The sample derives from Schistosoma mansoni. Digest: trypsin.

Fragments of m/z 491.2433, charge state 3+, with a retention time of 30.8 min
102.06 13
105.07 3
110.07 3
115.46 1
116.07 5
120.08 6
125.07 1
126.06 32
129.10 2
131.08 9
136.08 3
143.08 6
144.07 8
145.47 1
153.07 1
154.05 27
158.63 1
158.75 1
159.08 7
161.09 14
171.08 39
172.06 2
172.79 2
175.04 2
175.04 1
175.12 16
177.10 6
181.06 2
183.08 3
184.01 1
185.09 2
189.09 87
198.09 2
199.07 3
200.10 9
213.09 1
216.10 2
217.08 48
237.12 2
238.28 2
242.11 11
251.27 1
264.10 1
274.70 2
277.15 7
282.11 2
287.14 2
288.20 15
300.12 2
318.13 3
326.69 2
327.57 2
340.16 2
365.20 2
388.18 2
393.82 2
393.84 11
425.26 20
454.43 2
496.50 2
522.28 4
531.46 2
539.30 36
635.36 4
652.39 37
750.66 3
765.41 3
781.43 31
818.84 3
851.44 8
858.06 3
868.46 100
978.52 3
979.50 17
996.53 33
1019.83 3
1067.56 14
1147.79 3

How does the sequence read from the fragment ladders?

The precursor m/z of 491.2433 at charge 3+ translates to a neutral mass of 1470.708 Da.

y ladder (C-terminus first), start = water + proton (19.018):
y1 175.12: +156.10 = R
y2 288.20: +113.08 = L/I
y3 425.26: +137.06 = H
y4 539.30: +114.04 = N
y5 652.39: +113.09 = L/I
y6 781.43: +129.04 = E
y7 868.46: +87.03 = S
y8 996.53: +128.07 = Q
y9 1067.56: +71.03 = A
Final y -> MH+: 404.16 = a stretch that the mass alone does not identify

b ladder, starting at 1.007 for a proton, read from the N-terminus:
b2 217.08: +216.07 = a gap consistent with D + T, or E + S
b3 318.13: +101.05 = T

The complement of y 1067.56 lies 87.03 from b 318.13: S

From these steps alone: (216.07 Da)TSAQSELNHLR. L stands for leucine or isoleucine, which have the same mass.

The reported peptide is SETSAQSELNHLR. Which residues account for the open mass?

SE weighs 216.075, for the gap of 216.07.
Whole peptide: calculated 1470.706 Da, measured 1470.708.

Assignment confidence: very strong
Labelled peaks:
  102.06 immonium E
  110.07 immonium H
  131.08 internal SA-CO
  159.08 internal SA
  175.12 y1+
  189.09 a2+
  198.09 internal QS-H2O
  199.07 b2-H2O+
  200.10 internal AQ
  216.10 internal QS
  217.08 b2+
  287.14 internal SAQ
  288.20 y2+
  300.12 b3-H2O+
  318.13 b3+
  365.20 internal LNH
  388.18 internal TSAQ
  425.26 y3+
  522.28 y4-NH3+
  539.30 y4+
  635.36 y5-NH3+
  652.39 y5+
  781.43 y6+
  851.44 y7-NH3+
  868.46 y7+
  978.52 y8-H2O+
  979.50 y8-NH3+
  996.53 y8+
  1067.56 y9+